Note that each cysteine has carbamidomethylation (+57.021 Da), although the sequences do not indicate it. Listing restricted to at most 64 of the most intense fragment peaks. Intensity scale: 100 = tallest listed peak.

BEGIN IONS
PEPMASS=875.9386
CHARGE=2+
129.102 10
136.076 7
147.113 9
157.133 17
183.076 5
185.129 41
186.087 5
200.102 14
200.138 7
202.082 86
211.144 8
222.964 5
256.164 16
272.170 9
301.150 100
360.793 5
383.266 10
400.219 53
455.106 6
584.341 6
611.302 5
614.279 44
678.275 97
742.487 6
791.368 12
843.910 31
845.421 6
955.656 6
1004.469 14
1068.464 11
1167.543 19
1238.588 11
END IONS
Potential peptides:
1. SNVVIAVNYLPGM(ox)DDK - near certain
Formula: C76H123N19O26S | Monoisotopic mass: 1749.8607 Da | Share of listed intensity explained: 82% | Backbone bonds with an ion: 9 of 15 | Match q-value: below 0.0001 | Protein: Uncharacterized aminotransferase OR putativesoluble hydrogenase, small subunit (NVIE_011960, A0A060HFQ8) | Protein positions: 293-308 | Observed mass: 1749.863 Da | Order taken from the database: S1-N2, N8-Y9, P11-D15
Identified fragments: y1-H2O (129.10) | Imm-Y (136.08) | y1 (147.11) | internal IA-CO (157.13) | internal IA (185.13) | b2 (202.08) | internal LP (211.14) | b3 (301.15) | internal VVIA (383.27) | b4 (400.22) | b6 (584.34) | y6-CH4SO (614.28) | y6 (678.28) | y7 (791.37) | y9-CH4SO (1004.47) | y9 (1068.46) | y10 (1167.54) | y11 (1238.59)

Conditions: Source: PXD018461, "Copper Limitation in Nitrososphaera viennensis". The sample is from Nitrososphaera viennensis EN76. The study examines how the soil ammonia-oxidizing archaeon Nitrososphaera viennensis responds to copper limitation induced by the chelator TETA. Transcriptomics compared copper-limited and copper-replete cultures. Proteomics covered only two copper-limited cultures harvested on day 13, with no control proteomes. The protease used was trypsin. MS instrument: Q Exactive Plus. Fragments with a clear isotope pattern were recalculated as singly charged ions.